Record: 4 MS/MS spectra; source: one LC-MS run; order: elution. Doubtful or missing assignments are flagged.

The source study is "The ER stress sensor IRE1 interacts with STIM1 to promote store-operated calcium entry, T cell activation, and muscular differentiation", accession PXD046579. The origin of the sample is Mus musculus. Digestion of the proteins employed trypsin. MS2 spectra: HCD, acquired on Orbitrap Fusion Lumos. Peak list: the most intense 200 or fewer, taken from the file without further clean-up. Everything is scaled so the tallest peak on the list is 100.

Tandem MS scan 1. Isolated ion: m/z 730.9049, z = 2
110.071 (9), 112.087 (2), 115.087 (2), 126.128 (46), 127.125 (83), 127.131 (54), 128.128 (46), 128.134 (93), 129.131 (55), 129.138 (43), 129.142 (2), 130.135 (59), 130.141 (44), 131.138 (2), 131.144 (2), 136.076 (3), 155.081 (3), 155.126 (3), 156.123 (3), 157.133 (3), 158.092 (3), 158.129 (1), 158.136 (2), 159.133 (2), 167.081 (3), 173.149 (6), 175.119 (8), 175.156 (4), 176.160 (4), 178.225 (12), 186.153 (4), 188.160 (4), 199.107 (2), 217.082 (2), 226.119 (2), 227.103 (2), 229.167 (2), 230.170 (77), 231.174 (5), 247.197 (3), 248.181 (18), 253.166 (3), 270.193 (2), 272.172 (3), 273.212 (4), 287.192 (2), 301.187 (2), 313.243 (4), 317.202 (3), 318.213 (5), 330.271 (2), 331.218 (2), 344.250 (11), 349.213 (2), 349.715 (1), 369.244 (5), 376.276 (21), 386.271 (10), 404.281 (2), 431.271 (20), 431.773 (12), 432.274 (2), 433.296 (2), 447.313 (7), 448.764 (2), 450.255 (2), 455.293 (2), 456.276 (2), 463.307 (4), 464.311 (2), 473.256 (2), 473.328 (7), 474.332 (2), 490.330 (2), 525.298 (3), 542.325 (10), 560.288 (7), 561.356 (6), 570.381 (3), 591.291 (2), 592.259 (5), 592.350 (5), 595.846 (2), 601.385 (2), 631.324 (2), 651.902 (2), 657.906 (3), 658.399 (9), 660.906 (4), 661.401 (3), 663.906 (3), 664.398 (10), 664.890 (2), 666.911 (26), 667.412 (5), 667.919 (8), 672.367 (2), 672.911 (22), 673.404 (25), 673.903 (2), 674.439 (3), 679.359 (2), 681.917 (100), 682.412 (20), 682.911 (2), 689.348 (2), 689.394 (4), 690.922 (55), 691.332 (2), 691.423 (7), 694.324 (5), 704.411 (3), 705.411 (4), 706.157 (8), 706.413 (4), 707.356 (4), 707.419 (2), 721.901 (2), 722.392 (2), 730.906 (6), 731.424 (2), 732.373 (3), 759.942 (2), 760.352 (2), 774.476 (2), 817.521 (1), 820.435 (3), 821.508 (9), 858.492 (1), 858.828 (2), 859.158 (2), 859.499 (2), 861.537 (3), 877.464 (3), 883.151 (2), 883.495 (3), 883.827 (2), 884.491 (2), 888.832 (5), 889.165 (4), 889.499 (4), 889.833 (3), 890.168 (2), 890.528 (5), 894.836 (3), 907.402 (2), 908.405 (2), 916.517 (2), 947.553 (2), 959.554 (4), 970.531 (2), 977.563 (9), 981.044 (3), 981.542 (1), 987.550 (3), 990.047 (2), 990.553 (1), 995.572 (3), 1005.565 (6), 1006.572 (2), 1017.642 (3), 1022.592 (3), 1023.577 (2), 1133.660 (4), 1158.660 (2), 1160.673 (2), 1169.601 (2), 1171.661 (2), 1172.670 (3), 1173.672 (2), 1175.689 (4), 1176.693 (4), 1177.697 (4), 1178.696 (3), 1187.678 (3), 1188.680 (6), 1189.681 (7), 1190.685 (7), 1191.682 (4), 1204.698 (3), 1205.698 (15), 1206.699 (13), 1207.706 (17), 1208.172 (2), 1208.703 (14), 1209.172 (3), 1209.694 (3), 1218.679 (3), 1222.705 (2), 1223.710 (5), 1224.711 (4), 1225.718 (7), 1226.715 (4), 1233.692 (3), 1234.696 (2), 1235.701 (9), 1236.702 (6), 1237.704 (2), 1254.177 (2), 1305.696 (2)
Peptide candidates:
1. [TMT6plex]-RSS[Phospho]FLNAK[TMT6plex]: good, 90%
2. [TMT6plex]-RS[Phospho]SFLNAK[TMT6plex]: speculative, 10%
Mods: a TMT 6/10/11-plex tag on the N-terminus, phosphorylation on S3 and a TMT 6/10/11-plex tag on K8
Monoisotopic mass: 1459.7954 Da
Cleavages seen: 6 of 7
Protein match: Rap guanine nucleotide exchange factor 2 (Rapgef2, Q8CHG7)
Residues the ladder does not order: S2-S3
Peak labels under the best match:
681.92 → prec-H3PO4++
128.13 → reporter ion
127.13 → reporter ion
230.17 → whole tag
130.14 → reporter ion
129.13 → reporter ion
127.13 → reporter ion
126.13 → reporter ion
128.13 → reporter ion
130.14 → reporter ion
129.14 → reporter ion
376.28 → y1
682.41 → prec-H3PO4++ isotope
386.27 → b1
542.33 → b3-H3PO4
977.56 → y7-H3PO4
821.51 → y5
447.31 → y2
730.91 → prec++
561.36 → y3
231.17 → whole tag isotope
890.53 → y6-H3PO4
689.39 → b4-H3PO4
674.44 → y4
987.55 → b7-H3PO4
916.52 → b6-H3PO4
112.09 → imm. R-NH3
129.14 → reporter ion
131.14 → reporter ion
721.90 → prec-H2O++
682.91 → prec-H3PO4++ 2nd isotope
131.14 → reporter ion
455.29 → b2-H2O
456.28 → b2-NH3
722.39 → prec-NH3++

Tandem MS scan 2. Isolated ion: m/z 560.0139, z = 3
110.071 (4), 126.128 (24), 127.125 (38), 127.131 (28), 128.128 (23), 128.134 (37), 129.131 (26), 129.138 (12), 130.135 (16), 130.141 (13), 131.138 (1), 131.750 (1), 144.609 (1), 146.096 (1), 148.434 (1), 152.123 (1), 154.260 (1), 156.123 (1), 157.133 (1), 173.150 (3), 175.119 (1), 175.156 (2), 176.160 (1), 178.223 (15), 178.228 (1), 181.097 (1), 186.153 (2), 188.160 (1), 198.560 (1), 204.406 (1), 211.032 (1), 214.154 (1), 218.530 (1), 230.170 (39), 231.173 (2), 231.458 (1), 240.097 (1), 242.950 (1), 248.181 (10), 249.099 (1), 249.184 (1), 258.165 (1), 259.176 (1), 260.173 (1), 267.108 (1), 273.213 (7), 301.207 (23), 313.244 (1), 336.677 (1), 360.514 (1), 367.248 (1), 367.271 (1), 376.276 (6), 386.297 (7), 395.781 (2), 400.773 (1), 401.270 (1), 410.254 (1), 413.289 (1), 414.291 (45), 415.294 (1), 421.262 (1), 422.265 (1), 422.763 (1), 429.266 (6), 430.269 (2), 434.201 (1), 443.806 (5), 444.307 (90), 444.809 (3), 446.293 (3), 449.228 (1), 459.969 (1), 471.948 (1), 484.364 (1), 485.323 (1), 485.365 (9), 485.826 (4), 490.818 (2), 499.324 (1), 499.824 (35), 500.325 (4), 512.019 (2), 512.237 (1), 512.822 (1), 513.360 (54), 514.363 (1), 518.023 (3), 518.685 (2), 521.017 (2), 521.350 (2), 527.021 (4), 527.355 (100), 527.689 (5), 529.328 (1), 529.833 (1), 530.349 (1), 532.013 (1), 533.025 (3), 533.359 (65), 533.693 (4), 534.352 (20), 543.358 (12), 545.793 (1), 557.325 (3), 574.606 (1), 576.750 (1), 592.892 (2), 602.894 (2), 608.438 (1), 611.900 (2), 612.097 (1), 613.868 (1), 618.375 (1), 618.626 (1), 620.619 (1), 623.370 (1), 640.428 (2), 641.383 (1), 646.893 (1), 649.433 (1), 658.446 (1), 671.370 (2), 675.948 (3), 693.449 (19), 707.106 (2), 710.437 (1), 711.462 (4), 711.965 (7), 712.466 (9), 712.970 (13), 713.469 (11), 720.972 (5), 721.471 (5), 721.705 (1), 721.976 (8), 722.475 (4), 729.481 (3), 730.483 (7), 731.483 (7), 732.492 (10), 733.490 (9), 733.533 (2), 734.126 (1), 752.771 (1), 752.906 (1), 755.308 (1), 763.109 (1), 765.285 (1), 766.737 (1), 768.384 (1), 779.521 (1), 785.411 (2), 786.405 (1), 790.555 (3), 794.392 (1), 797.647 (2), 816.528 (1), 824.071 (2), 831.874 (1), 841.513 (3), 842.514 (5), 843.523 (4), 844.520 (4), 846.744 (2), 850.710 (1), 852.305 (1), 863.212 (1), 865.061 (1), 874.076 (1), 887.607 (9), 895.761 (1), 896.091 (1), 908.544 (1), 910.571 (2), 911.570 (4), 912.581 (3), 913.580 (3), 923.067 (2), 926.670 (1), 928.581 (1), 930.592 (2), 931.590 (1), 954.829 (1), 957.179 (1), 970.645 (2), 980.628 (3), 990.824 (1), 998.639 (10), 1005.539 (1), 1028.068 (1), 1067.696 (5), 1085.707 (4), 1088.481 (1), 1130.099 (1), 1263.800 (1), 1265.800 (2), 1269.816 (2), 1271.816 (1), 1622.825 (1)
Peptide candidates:
1. [TMT6plex]-ALVPT[Phospho]PGK[TMT6plex]K[TMT6plex]: firm, 99%
Mods: a TMT 6/10/11-plex tag on the N-terminus, phosphorylation on T5, a TMT 6/10/11-plex tag on K8 and a TMT 6/10/11-plex tag on K9
Monoisotopic mass: 1677.0199 Da
Cleavages seen: 7 of 8
Protein match: Nucleolin (Ncl, P09405)
Residues the ladder does not order: P4-T5
Peak labels:
527.36 → prec-H3PO4+++
444.31 → y4++
513.36 → b3
414.29 → b2
230.17 → whole tag
127.13 → reporter ion
128.13 → reporter ion
127.13 → reporter ion
129.13 → reporter ion
126.13 → reporter ion
128.13 → reporter ion
301.21 → b1
534.35 → y6-H3PO4++
693.45 → b5-H3PO4
130.14 → reporter ion
130.14 → reporter ion
129.14 → reporter ion
485.37 → a3
887.61 → y4
386.30 → a2
273.21 → a1
376.28 → y1
527.69 → prec-H3PO4+++ isotope
1067.70 → y6-H3PO4
485.83 → y5-H3PO4++
444.81 → y4++ isotope
790.56 → y3
970.65 → y5-H3PO4
395.78 → y3++
602.89 → b8-H3PO4++
733.53 → y2
231.17 → whole tag isotope
640.43 → y8-H3PO4++
514.36 → b3 isotope
415.29 → b2 isotope
367.27 → y2++
131.14 → reporter ion

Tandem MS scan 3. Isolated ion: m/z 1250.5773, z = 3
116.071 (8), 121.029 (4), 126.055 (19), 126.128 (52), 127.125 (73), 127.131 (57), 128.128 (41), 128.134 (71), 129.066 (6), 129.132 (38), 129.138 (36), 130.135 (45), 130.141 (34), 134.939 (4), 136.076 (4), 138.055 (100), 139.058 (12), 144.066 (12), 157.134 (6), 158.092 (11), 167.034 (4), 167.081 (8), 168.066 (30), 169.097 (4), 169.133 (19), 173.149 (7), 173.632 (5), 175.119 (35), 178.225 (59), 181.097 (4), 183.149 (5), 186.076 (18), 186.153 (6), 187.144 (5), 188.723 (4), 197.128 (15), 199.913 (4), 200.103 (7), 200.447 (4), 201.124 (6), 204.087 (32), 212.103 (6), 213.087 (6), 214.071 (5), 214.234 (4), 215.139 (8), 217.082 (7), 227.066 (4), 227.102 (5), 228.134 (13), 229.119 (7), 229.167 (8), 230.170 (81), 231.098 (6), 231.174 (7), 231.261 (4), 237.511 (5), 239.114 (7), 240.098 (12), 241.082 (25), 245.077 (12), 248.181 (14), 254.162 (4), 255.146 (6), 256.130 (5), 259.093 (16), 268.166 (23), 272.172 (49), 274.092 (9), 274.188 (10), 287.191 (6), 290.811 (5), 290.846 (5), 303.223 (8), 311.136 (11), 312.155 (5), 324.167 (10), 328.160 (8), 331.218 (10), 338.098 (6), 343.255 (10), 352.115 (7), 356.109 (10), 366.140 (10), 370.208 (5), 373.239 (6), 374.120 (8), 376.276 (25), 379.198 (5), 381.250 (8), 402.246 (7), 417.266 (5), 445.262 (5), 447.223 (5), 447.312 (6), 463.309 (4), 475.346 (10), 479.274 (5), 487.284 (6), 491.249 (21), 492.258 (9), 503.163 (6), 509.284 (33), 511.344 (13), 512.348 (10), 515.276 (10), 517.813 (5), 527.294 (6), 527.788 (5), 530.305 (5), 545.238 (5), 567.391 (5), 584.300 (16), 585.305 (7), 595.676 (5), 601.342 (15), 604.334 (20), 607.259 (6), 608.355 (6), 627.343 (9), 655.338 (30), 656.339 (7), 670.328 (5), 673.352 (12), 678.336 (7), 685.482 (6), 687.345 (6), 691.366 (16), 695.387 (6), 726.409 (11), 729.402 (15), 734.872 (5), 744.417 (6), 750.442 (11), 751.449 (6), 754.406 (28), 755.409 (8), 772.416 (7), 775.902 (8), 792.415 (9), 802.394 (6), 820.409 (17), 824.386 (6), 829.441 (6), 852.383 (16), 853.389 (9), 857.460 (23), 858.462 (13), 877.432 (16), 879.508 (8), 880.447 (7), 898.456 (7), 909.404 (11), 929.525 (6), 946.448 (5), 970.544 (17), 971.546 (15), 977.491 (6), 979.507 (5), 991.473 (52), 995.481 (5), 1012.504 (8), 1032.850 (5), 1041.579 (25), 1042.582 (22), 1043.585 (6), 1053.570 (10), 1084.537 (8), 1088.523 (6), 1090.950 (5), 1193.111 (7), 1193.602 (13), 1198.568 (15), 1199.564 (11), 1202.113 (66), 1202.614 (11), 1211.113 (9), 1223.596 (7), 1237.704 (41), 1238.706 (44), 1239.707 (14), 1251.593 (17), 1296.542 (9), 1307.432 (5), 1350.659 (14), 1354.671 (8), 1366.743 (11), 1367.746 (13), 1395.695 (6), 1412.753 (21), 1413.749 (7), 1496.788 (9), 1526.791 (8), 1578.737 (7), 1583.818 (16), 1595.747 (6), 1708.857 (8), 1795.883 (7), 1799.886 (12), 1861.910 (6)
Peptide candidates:
1. [TMT6plex]-GNNS[Phospho]AVGSNADLTIEEDEEEEPVALQQAQQVR: firm, 98%
Mods: a TMT 6/10/11-plex tag on the N-terminus and phosphorylation on S4
Monoisotopic mass: 3748.7268 Da
Cleavages seen: 16 of 31
Protein match: Caveolae-associated protein 2 (Cavin2, Q63918)
Residues the ladder does not order: S4-V6, S8-D11, L12-E20, P22-V23
Peak labels:
230.17 → whole tag
127.13 → reporter ion
128.13 → reporter ion
127.13 → reporter ion
126.13 → reporter ion
130.14 → reporter ion
1238.71 → y11 isotope
128.13 → reporter ion
1237.70 → y11
129.13 → reporter ion
129.14 → reporter ion
175.12 → y1
130.14 → reporter ion
655.34 → b5-H3PO4
754.41 → b6-H3PO4
1041.58 → y9
268.17 → internal PVA
857.46 → y7
1042.58 → y9 isotope
970.54 → y8
852.38 → b6
584.30 → b4-H3PO4
971.55 → y8 isotope
601.34 → y5
729.40 → y6
1198.57 → b11-H3PO4
1239.71 → y11 2nd isotope
228.13 → internal AVG
858.46 → y7 isotope
1367.75 → y12 isotope
1199.56 → b11-H3PO4 isotope
909.40 → b7
1366.74 → y12
158.09 → y1-NH3
356.11 → internal EED-H2O
274.19 → y2
515.28 → b3
1296.54 → b11
853.39 → b6 isotope
381.25 → internal PVAL
755.41 → b6-H3PO4 isotope
328.16 → internal QQA
374.12 → internal EED
1012.50 → b9-H3PO4
898.46 → b8-H3PO4
402.25 → y3
231.17 → whole tag isotope
585.31 → b4-H3PO4 isotope
656.34 → b5-H3PO4 isotope
373.24 → a2
1043.59 → y9 2nd isotope
503.16 → internal EEDE
824.39 → a6
287.19 → b1
487.28 → a3
530.31 → y4
370.21 → internal LQQ

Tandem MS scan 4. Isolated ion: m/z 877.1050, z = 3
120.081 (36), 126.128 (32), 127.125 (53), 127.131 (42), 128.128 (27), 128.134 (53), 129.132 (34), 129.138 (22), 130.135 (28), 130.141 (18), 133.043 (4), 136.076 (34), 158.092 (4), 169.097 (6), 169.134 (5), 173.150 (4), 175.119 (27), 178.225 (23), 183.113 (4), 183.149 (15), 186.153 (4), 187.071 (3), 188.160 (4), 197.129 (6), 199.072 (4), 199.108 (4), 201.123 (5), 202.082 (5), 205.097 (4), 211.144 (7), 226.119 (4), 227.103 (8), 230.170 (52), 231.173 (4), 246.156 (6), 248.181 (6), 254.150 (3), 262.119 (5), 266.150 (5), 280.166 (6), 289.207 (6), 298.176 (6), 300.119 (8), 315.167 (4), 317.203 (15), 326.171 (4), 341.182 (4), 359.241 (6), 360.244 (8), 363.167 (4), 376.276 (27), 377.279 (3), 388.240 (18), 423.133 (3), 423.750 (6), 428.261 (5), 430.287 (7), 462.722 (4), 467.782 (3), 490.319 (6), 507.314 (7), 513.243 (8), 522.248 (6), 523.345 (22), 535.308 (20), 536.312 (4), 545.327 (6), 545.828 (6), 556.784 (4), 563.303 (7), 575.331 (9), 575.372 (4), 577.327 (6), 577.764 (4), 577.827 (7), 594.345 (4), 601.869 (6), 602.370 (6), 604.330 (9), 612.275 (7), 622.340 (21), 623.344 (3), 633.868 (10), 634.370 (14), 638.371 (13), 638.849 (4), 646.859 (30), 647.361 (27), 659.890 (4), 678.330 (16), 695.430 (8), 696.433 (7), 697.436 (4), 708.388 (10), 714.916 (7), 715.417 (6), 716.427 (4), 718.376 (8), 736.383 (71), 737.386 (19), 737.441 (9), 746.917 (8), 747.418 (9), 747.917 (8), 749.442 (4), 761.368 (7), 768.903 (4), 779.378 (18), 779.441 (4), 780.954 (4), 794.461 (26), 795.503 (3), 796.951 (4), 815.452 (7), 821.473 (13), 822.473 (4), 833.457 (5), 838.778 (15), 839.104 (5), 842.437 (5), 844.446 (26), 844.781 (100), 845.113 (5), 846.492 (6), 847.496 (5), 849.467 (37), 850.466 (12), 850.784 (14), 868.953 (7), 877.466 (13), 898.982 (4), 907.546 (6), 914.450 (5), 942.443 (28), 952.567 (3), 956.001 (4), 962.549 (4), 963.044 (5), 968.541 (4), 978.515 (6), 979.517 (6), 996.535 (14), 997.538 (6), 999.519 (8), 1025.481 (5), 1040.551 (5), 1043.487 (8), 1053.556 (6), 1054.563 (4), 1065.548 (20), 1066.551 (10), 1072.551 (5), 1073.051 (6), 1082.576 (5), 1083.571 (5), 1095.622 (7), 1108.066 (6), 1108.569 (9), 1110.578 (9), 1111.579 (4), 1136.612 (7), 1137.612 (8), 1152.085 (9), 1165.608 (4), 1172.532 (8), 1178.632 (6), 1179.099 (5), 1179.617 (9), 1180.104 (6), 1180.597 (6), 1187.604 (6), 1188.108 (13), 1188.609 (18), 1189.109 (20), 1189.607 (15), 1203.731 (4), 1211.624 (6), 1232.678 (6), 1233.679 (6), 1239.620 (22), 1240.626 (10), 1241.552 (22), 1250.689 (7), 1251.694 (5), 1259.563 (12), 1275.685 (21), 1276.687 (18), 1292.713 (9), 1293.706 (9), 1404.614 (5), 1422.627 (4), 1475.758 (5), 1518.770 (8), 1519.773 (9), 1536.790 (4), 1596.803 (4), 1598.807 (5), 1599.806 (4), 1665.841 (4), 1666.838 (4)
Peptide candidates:
1. [TMT6plex]-SAFSNLFGGEPLSYTRFS[Phospho]LAR: fair, 80%
2. [TMT6plex]-SAFSNLFGGEPLS[Phospho]YTRFSLAR: speculative, 10%
3. [TMT6plex]-SAFSNLFGGEPLSYT[Phospho]RFSLAR: speculative, 10%
Protein match: Transferrin receptor protein 1 (Tfrc, Q62351)
Peak labels under the best match:
736.38 → b5
128.13 → reporter ion
127.13 → reporter ion
230.17 → whole tag
127.13 → reporter ion
849.47 → b6
120.08 → imm. F
136.08 → imm. Y
129.13 → reporter ion
126.13 → reporter ion
646.86 → y11-H3PO4++
130.14 → reporter ion
647.36 → y11-H3PO4++ isotope
175.12 → y1
128.13 → reporter ion
844.45 → prec-H3PO4+++
129.14 → reporter ion
1239.62 → b10
622.34 → b4
535.31 → b3
737.39 → b5 isotope
130.14 → reporter ion
388.24 → b2
317.20 → b1
996.54 → b7
821.47 → a6
850.47 → b6 isotope
708.39 → a5
1240.63 → b10 isotope
1108.57 → y20-H3PO4++ isotope
604.33 → b4-H2O
1519.77 → b13-NH3
575.33 → y5-H3PO4
1292.71 → y11-H3PO4
1110.58 → b9
1293.71 → y11-H3PO4 isotope
718.38 → b5-H2O
1518.77 → b13-H2O
360.24 → a2
507.31 → a3
1073.05 → y19-H3PO4++ isotope
1053.56 → b8
280.17 → internal PLS-H2O
298.18 → internal PLS
359.24 → y3
997.54 → b7 isotope
1108.07 → y20-H3PO4++
246.16 → y2
289.21 → a1
1211.62 → a10
428.26 → y4-H3PO4
1072.55 → y19-H3PO4++
1082.58 → y9-H3PO4
262.12 → internal FGG
1083.57 → y9-H3PO4 isotope
231.17 → whole tag isotope
1536.79 → b13
1111.58 → b9 isotope
158.09 → y1-NH3
822.47 → a6 isotope
968.54 → a7
594.35 → a4
1054.56 → b8 isotope
315.17 → internal SNL
536.31 → b3 isotope
623.34 → b4 isotope
Probable co-eluting peptide: [TMT6plex]-FADDTYTESYISTIGVDFK[TMT6plex] (3+, m/z 877.45): y1 376.28, y2 523.35, b3 563.30, y3 638.37, b4 678.33, y4 737.44, b5 779.38, y5 794.46, y6 907.55, b6 942.44, b7 1043.49, y8 1095.62, b8 1172.53, b9 1259.56, b10 1422.63